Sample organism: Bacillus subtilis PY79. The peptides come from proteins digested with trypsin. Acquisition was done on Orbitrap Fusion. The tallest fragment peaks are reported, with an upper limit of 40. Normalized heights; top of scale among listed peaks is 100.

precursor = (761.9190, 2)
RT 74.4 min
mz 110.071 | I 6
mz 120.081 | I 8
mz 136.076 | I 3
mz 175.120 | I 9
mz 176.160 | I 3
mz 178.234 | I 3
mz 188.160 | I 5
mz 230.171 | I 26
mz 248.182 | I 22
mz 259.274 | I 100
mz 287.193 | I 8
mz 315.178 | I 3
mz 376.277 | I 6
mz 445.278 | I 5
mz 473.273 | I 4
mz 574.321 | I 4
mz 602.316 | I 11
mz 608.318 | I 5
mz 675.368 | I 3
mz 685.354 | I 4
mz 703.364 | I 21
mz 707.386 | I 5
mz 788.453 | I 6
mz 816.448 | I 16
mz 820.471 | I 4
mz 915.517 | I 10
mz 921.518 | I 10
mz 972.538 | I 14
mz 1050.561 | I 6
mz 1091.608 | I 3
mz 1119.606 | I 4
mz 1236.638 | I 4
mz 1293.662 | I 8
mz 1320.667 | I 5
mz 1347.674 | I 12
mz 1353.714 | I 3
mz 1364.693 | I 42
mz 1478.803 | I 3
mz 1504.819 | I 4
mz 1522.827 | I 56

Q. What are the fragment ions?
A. 175.120 is y1, 608.318 is y5, 707.386 is y6, 820.471 is y7, 921.518 is y8, 1050.561 is y9, 1236.638 is y10, 287.193 is b1, 473.273 is b2, 602.316 is b3, 703.364 is b4, 816.448 is b5, 915.517 is b6, 972.538 is b7, 1119.606 is b8, 685.354 is b4-H2O, 445.278 is a2, 574.321 is a3, 675.368 is a4, 788.453 is a5, 1091.608 is a8, 1522.827 is parent, 120.081 is imm. F, 230.171 is tag ion

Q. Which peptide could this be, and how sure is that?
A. [TMT6plex]-GWETIVGFQTR - probable

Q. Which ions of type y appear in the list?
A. y1, y5, y6, y7, y8, y9 and y10.

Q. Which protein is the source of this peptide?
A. Sulfate adenylyltransferase (sat, O34764), residues 177 to 187.